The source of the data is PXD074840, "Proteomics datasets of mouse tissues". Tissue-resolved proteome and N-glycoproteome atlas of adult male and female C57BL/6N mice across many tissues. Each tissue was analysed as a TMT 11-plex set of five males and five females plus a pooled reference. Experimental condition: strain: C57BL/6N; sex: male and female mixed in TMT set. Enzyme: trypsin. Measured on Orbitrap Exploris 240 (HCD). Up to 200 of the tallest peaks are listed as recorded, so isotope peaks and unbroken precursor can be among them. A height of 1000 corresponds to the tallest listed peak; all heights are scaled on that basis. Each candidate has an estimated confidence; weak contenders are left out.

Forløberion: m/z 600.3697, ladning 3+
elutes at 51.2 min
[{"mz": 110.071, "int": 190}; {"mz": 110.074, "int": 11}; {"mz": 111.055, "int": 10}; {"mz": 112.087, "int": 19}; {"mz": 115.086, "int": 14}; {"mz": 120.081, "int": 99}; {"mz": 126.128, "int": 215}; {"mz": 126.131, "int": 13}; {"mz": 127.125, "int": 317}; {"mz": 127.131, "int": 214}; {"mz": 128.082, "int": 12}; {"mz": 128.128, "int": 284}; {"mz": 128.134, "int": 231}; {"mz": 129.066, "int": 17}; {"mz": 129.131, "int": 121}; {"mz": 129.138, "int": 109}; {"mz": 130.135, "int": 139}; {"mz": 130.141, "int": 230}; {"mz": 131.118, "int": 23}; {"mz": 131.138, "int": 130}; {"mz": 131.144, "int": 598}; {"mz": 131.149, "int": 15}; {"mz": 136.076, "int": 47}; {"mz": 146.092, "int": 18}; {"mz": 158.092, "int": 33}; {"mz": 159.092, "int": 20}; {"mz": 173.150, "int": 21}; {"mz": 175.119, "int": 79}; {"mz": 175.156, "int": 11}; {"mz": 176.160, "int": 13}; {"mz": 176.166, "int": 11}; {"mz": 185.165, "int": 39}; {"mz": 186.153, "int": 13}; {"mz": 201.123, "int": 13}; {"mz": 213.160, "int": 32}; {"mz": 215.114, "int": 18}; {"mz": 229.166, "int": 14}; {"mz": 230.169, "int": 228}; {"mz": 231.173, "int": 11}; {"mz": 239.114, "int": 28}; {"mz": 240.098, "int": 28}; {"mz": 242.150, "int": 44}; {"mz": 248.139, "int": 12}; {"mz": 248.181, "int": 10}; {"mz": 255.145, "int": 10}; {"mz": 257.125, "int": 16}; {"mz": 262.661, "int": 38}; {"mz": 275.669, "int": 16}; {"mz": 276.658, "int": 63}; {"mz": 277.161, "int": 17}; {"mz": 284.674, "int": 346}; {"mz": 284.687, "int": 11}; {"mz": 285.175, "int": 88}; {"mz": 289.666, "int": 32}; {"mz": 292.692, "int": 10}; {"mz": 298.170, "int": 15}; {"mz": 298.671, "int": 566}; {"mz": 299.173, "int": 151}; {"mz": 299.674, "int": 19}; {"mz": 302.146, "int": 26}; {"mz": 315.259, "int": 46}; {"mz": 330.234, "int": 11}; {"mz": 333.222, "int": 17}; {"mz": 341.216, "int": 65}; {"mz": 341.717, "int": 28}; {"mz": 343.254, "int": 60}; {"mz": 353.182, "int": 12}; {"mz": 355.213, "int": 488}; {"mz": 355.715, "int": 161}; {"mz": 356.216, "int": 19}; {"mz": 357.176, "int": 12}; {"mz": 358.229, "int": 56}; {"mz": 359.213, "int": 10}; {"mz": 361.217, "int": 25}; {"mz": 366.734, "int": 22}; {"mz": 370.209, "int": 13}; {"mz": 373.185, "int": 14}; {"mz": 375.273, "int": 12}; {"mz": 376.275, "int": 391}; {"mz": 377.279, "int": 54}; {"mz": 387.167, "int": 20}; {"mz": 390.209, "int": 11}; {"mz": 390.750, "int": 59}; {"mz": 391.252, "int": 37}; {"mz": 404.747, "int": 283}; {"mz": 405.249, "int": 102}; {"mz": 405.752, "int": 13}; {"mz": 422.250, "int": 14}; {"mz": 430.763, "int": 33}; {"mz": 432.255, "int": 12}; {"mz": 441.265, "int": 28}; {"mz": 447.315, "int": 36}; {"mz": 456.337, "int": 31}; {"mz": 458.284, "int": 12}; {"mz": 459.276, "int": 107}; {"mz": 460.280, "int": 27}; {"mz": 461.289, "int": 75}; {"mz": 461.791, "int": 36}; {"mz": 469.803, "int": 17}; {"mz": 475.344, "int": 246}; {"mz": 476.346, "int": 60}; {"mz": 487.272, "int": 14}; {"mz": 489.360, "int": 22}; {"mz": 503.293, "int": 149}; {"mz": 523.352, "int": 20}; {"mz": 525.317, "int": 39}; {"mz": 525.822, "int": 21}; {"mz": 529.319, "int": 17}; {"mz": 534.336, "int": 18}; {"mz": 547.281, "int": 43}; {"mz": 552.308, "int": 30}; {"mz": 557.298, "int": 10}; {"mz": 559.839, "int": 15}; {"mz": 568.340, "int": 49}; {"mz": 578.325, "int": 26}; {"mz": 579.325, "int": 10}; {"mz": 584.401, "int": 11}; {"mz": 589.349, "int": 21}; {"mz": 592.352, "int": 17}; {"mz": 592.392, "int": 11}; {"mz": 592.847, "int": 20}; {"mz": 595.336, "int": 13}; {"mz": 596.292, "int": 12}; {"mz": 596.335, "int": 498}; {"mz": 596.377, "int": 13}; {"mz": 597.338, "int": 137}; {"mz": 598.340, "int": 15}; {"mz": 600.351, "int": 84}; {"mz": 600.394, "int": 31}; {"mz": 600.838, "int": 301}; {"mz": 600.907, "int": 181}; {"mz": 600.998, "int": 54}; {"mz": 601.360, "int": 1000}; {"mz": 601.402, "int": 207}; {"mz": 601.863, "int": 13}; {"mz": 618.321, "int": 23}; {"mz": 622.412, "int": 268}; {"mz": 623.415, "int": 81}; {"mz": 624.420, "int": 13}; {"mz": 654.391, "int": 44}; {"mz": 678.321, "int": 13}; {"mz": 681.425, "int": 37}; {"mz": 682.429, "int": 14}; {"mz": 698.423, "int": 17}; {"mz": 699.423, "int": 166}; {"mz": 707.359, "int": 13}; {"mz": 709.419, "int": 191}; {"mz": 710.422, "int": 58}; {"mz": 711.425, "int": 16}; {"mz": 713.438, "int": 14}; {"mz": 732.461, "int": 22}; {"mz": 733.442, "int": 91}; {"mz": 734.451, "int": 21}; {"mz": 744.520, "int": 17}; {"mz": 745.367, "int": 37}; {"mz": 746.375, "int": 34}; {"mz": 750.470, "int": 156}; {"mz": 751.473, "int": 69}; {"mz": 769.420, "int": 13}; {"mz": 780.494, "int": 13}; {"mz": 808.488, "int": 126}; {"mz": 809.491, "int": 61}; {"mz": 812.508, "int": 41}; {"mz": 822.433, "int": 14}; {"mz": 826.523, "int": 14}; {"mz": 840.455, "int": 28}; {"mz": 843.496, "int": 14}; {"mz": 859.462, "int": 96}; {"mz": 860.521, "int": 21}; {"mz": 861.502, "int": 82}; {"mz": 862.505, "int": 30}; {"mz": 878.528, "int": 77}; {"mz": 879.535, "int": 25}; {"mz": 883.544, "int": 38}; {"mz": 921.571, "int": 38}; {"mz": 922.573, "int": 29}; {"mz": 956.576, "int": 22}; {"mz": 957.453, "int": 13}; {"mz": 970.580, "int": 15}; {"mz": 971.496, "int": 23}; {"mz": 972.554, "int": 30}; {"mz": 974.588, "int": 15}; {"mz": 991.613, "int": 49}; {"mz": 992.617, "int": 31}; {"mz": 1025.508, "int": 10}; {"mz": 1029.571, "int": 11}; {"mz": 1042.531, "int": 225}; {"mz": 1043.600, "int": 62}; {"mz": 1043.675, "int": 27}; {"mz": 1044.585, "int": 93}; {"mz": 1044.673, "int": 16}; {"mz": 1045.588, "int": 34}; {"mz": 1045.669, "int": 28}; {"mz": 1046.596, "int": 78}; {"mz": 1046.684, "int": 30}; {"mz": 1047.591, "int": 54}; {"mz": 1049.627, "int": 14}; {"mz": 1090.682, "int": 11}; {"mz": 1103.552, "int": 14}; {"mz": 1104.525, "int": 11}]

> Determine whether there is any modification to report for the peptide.
Yes, it bears a TMT 6/10/11-plex tag on the N-terminus and a TMT 6/10/11-plex tag on K11.

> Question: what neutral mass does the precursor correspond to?
1798.087 Da, i.e. (m/z − 1.00728) × 3.

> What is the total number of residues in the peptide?
The peptide is 11 residues long.

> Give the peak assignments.
376.275 y1; 475.344 y2; 622.412 y3; 750.470 y4; 878.528 y5; 991.613 y6; 1090.682 y7; 358.229 b1; 459.276 b2; 596.335 b3; 298.671 b3++; 709.419 b4; 355.213 b4++; 808.488 b5; 404.747 b5++; 921.571 b6; 461.289 b6++; 1049.627 b7; 525.317 b7++; 589.349 b8++; 732.461 y4-H2O; 733.442 y4-NH3; 861.502 y5-NH3; 974.588 y6-NH3; 441.265 b2-H2O; 578.325 b3-H2O; 289.666 b3-H2O++; 330.234 a1; 568.340 a3; 681.425 a4; 780.494 a5; 185.165 LV-CO internal; 213.160 LV internal; 239.114 TH internal; 242.150 LQ internal; 257.125 QQ internal; 341.216 VLQ internal; 370.209 LQQ internal; 110.071 imm H; 120.081 imm F; 230.169 cleaved tag; 126.128 reporter ion; 126.131 reporter ion; 127.125 reporter ion; 127.131 reporter ion; 128.128 reporter ion; 128.134 reporter ion; 129.131 reporter ion; 129.138 reporter ion; 130.135 reporter ion; 130.141 reporter ion; 131.138 reporter ion; 131.144 reporter ion; 131.149 reporter ion; 231.173 cleaved tag iso1; 299.173 b3++ iso1; 299.674 b3++ iso2; 355.715 b4++ iso1; 356.216 b4++ iso2; 377.279 y1 iso1; 405.249 b5++ iso1; 405.752 b5++ iso2; 460.280 b2 iso1; 461.791 b6++ iso1; 476.346 y2 iso1; 525.822 b7++ iso1; 579.325 b3-H2O iso1; 597.338 b3 iso1; 598.340 b3 iso2; 623.415 y3 iso1; 624.420 y3 iso2; 682.429 a4 iso1; 710.422 b4 iso1; 711.425 b4 iso2; 734.451 y4-NH3 iso1; 751.473 y4 iso1; 809.491 b5 iso1; 862.505 y5-NH3 iso1; 879.535 y5 iso1; 922.573 b6 iso1; 992.617 y6 iso1

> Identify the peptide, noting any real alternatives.
[TMT6plex]-QTHLVLQQFVK[TMT6plex]
Confidence in the match: 99%
Runners-up: -
Probably co-isolated: [TMT6plex]-ILQDIASGR [z=2] - 175.119 y1; 390.209 y4; 456.337 b2; 503.293 y5; 618.321 y6; 699.423 b4; 746.375 y7; 812.508 b5; 859.462 y8; 883.544 b6; 970.580 b7